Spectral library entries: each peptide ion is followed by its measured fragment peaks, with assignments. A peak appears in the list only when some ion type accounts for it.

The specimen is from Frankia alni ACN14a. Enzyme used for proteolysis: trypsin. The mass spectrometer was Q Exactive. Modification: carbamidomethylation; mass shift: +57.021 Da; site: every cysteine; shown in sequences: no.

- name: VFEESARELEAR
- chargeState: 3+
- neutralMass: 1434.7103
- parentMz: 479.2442
m/z;int;Ion
120.081;66;imm(F)
175.119;27;y1
219.149;45;a2
246.156;45;y2
466.251;19;y8++
530.773;32;y9++
586.290;11;y10-H2O++
595.294;100;y10++
668.828;88;y11++
Probability correct: 0.99